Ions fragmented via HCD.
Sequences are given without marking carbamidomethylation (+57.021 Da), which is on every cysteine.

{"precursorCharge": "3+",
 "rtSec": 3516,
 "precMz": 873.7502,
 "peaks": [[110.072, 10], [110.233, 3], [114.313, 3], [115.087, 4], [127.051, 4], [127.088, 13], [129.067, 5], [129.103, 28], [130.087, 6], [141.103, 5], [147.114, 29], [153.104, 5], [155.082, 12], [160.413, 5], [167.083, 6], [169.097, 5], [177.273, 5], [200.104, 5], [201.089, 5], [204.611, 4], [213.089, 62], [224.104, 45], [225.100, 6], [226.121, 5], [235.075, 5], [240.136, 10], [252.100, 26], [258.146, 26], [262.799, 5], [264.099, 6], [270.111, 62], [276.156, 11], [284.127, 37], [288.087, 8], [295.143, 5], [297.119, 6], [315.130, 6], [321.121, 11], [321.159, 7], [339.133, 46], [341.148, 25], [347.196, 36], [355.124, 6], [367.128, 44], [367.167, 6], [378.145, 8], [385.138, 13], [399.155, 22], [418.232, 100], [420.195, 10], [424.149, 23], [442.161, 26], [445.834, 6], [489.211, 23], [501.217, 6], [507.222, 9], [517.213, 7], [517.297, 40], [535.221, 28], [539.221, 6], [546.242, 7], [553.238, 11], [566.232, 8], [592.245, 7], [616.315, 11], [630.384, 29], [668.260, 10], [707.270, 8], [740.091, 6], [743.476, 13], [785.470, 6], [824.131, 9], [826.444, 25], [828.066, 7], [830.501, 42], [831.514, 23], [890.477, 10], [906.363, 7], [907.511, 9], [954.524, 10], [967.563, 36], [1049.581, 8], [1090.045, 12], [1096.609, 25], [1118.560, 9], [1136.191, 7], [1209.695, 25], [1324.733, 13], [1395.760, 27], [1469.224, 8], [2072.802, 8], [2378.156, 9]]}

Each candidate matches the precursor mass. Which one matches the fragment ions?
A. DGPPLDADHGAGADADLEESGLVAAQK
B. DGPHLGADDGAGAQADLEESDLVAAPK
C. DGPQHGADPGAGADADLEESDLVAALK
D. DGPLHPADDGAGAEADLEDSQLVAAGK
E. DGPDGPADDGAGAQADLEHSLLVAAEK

Candidate E: DGPDGPADDGAGAQADLEHSLLVAAEK. Looking at matched b and y ions, we get 3 for A, 2 for B, 4 for C, 2 for D and 18 for E.

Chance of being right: 95%
Peak labels: 110.072: immonium H; 127.088: GP-28 internal; 129.067: GA internal; 129.103: y1-18; 130.087: y1-17; 141.103: PA-28 internal; 147.114: y1; 155.082: GP internal; 169.097: PA internal; 200.104: AQ internal; 201.089: AE internal; 213.089: PD internal; 225.100: HS internal; 226.121: GPA internal; 252.100: b3-18; 258.146: y2-18; 270.111: b3; 276.156: y2; 284.127: PAD internal; 288.087: DDG internal; 315.130: QAD internal; 341.148: DGPA internal; 347.196: y3; 367.128: b4-18; 367.167: PDGP internal; 385.138: b4; 399.155: PADD internal; 418.232: y4; 424.149: b5-18; 442.161: b5; 517.297: y5; 539.221: b6; 592.245: b7-18; 630.384: y6; 707.270: b8-18; 743.476: y7; 826.444: y16^2; 830.501: y8; 890.477: y18^2; 967.563: y9; 1096.609: y10; 1209.695: y11; 1324.733: y12; 1395.760: y13